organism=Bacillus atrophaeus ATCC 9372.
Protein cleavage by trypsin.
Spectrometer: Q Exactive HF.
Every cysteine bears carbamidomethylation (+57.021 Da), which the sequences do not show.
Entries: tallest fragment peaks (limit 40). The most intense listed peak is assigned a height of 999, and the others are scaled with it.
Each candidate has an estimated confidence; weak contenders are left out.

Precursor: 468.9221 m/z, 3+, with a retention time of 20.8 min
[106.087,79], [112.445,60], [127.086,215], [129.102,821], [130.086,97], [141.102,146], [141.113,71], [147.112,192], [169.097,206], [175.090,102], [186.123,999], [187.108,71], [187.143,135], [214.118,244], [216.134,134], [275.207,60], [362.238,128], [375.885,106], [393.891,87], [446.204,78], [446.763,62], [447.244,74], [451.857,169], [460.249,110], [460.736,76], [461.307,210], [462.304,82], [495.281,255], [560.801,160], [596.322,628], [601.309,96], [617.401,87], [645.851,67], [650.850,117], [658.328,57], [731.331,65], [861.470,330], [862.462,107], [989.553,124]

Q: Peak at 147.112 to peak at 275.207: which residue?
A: The spacing of 128.095 matches lysine (K), whose residue mass is 128.095.

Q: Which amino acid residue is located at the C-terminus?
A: Lysine, written K.

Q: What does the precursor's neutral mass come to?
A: 1403.744 Da, obtained as 3 × (m/z − 1.00728).

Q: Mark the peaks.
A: 147.11 -> y1, 275.21 -> y2, 362.24 -> y3, 461.31 -> y4, 617.40 -> y6, 861.47 -> y8, 989.55 -> y9, 495.28 -> y9 2+, 560.80 -> y10 2+, 596.32 -> y11 2+, 645.85 -> y12 2+, 214.12 -> b2, 129.10 -> y1-H2O, 130.09 -> y1-NH3, 186.12 -> a2, 169.10 -> int. VS-H2O, 187.11 -> int. VS, 216.13 -> int. SK, 446.20 -> int. AMKD

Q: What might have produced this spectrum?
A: NVAMKDEGVVSKK
Confidence: 0.99

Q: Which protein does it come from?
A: Peptidoglycan glycosyltransferase (Penicillin-binding proteins 1A and 1B) (BATR1942_09020, A0ABN3ZBA4), residues 279 to 291.

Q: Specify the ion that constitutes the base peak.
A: The ion at m/z 186.123 is a2, corresponding to the first 2 residues (NV), charge 1+, minus CO.